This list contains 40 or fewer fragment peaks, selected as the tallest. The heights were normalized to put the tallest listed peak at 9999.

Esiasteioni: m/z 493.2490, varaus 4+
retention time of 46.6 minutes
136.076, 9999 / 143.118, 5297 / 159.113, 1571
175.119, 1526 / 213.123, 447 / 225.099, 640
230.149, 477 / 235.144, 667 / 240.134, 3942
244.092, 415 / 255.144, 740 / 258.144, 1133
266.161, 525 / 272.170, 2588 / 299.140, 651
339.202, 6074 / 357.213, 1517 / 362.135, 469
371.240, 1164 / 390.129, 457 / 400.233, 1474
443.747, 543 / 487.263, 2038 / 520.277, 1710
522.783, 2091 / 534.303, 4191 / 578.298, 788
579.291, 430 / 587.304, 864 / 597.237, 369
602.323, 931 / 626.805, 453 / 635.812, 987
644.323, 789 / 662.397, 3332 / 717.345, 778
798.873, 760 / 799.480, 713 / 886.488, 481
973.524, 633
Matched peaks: 175.119 y1 +R | 272.170 y2 +P | 371.240 y3 +V | 534.303 y4 +Y | 662.397 y5 +K | 400.233 y6^2+ +H | 886.488 y7 +S | 443.747 y7^2+ | 973.524 y8 +S | 487.263 y8^2+ | 522.783 y9^2+ +A | 587.304 y10^2+ +E | 644.323 y11^2+ +N | 258.144 b2 +(cam)-IS | 357.213 b3 +V | 520.277 b4 +Y | 255.144 y2-17 | 578.298 y10-18^2+ | 635.812 y11-17^2+ | 717.345 y12-17^2+ | 798.873 y13-17^2+ | 240.134 b2-18 | 339.202 b3-18 | 143.118 a1 | 230.149 a2 | 225.099 int(SH) | 244.092 int(NE) | 266.161 int(HK) | 136.076 immonium Y
Peptide candidates: {"(cam)-ISVYYNEASSHKYVPR": 0.75}
Precursor neutral mass: 1968.967 Da

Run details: The biological source of the sample is Mus musculus. The study identifies proteins that interact with the m6A reader Ythdf2 in newborn (P0) mouse forebrain, and asks how m6A loss changes these interactions. Forebrain lysates from Mettl14 Nestin-Cre conditional knockout and wild-type mice were immunoprecipitated with an anti-Ythdf2 antibody or with control IgG, and the bound proteins were analysed by LC-MS/MS. Sample conditions: strain: C57BL/6; material: forebrain; time: postnatal day 0; genotype: Mettl14 conditional knockout (Nestin-Cre); treatment: Ythdf2 antibody pull-down; extract: co-immunoprecipitation, in-gel digest. enzyme=trypsin. Instrument used: Q Exactive Plus. Fragmentation used: HCD.